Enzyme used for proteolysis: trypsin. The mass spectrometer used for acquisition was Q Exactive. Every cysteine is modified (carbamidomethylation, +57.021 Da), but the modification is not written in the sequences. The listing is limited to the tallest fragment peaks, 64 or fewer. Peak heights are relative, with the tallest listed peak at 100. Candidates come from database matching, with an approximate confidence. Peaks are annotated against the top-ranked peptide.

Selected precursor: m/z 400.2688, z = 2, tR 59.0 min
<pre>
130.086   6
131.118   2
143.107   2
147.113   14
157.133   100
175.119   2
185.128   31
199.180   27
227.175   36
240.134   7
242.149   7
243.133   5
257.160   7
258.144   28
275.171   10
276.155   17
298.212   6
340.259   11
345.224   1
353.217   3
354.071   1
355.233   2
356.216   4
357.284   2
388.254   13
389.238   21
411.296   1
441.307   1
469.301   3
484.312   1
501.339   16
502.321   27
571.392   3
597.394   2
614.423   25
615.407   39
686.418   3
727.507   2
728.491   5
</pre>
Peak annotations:
147.113,y1
276.155,y2
389.238,y3
502.321,y4
615.407,y5
728.491,y6
185.128,b2
298.212,b3
411.296,b4
130.086,y1-NH3
258.144,y2-H2O
484.312,y4-H2O
157.133,a2
199.180,int. LL-CO
227.175,int. LL
243.133,int. LQ[Deamidated]
340.259,int. LLL
356.216,int. LLQ[Deamidated]
469.301,int. LLLQ[Deamidated]
Ranked matches:
1) ALLLLQ[Deamidated]K 0.75
2) anything else 0.25
Observed mass: 798.523 Da